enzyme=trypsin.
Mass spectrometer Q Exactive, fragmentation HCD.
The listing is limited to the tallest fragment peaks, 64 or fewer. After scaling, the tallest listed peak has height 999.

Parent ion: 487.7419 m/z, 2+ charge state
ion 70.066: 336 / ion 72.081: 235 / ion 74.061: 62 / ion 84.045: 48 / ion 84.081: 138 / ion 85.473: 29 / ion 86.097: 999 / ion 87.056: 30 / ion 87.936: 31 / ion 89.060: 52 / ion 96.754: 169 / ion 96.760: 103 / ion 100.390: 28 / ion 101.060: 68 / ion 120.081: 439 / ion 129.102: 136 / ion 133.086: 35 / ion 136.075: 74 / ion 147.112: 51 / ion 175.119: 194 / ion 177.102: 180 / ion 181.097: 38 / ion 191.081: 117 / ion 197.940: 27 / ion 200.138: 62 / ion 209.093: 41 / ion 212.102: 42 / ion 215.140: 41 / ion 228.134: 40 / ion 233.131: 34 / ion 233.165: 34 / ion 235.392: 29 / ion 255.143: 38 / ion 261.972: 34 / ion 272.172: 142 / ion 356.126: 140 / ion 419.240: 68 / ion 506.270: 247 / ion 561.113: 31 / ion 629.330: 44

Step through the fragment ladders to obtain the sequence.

Precursor at m/z 487.7419 and 2+, hence neutral mass 973.469 Da.

Reading from the C-terminal end, the y series starts at water plus a proton (19.018):
y1 175.119: +156.101 = R
y2 272.172: +97.053 = P
y3 419.240: +147.068 = F
y4 506.270: +87.030 = S
Gap from the last y ion to MH+: 468.21 = an unassigned stretch

b ions, from the N-terminus, starting at a proton (1.007):
b2 209.093: +208.086 = a gap that could be A + H
b3 356.126: +147.033 = M(+15.99)

The complement of y 506.270 lies 113.09 from b 356.126: L/I

Reading, N- to C-terminus: {208.086}M[+15.9949]LSFPR (unresolved stretches are given as masses). I and L are not distinguished.

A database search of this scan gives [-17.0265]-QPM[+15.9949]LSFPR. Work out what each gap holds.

208.086 = [-17.0265]-QP (calculated 208.085)
Calculated mass 973.469 Da; observed 973.469 Da.

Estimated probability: 0.99
Fragment annotation: 175.119 is y1, 272.172 is y2, 419.240 is y3, 506.270 is y4, 209.093 is b2, 356.126 is b3, 255.143 is y2-NH3, 191.081 is b2-H2O, 84.045 is a1, 181.097 is a2, 70.066 is P immonium, 86.097 is L/I immonium, 120.081 is F immonium